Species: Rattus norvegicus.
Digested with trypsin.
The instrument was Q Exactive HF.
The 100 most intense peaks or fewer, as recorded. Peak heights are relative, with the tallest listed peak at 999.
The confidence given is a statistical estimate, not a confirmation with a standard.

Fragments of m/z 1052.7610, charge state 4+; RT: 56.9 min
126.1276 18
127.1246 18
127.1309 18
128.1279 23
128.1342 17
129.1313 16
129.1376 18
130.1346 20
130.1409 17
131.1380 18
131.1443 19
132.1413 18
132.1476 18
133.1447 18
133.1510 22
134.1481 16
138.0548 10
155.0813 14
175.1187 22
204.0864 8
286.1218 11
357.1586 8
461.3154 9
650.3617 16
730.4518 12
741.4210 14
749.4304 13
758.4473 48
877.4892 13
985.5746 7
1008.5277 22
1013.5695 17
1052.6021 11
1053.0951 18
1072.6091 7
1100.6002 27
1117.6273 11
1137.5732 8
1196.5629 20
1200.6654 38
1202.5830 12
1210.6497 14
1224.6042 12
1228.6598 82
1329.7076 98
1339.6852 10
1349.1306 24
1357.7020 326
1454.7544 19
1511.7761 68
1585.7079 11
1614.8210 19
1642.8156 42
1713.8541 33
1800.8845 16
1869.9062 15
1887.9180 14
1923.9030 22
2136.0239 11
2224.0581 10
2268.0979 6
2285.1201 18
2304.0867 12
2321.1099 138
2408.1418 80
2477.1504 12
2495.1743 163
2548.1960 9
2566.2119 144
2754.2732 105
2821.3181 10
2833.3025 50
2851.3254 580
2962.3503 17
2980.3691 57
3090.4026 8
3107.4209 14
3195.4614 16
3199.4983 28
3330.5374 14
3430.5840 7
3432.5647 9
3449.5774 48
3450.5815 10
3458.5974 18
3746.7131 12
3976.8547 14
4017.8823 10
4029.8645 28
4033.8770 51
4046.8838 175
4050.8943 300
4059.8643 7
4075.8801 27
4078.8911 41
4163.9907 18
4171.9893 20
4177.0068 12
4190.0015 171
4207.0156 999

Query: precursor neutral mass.
Result 4207.015 Da; calc: (m/z − 1.00728) × 4.

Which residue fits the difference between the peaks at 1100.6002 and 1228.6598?
Difference 128.0596, in line with glutamine (Q) (residue mass 128.0586).

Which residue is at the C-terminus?
R, arginine.

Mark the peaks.
reporter (126.13) | reporter (127.12) | reporter (127.13) | reporter (128.13) | reporter (128.13) | reporter (129.13) | reporter (129.14) | reporter (130.13) | reporter (130.14) | reporter (131.14) | reporter (131.14) | reporter (132.14) | reporter (132.15) | reporter (133.14) | reporter (133.15) | reporter (134.15) | int PG (155.08) | y1 (175.12) | int PGM (286.12) | int PGMA (357.16) | b1 (461.32) | y5 (650.36) | a4 (730.45) | b4-NH3 (741.42) | y6 (749.43) | b4 (758.45) | y7 (877.49) | a7 (985.57) | y8 (1008.53) | b7 (1013.57) | a8 (1072.61) | b8 (1100.60) | y9 (1137.57) | a9 (1200.67) | b9-H2O (1210.65) | y10 (1224.60) | b9 (1228.66) | a10 (1329.71) | b10-H2O (1339.69) | y24²⁺ (1349.13) | b10 (1357.70) | b11 (1454.75) | b12 (1511.78) | y13 (1585.71) | a13 (1614.82) | b13 (1642.82) | b14 (1713.85) | b15 (1800.88) | b16-H2O (1869.91) | b16 (1887.92) | y16 (1923.90) | y19 (2224.06) | b20-NH3 (2268.10) | b20 (2285.12) | y20-NH3 (2304.09) | y20 (2321.11) | y21 (2408.14) | y22-H2O (2477.15) | y22 (2495.17) | y23-H2O (2548.20) | y23 (2566.21) | y25 (2754.27) | y26-H2O (2833.30) | y26 (2851.33) | y27-H2O (2962.35) | y27 (2980.37) | y28-H2O (3090.40) | y29 (3195.46) | y32-H2O (3432.56) | b35 (4033.88)

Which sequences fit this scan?
1) (+304.21)-RPAEPGTSQEPGMASSPSGRPQLSNC(+57.02)SEMQVSQFIR | 99%

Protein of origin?
ATP-binding cassette sub-family A member 2 (Abca2, Q9ESR9), residues 1223 to 1258.

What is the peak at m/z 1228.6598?
The ion b9 accounts for m/z 1228.6598: the first 9 residues (RPAEPGTSQ), charge 1+.

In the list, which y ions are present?
y1, y5, y6, y7, y8, y9, y10, y13, y16, y19, y20, y21, y22, y23, y24, y25, y26, y27 and y29.

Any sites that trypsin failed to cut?
No missed cleavages.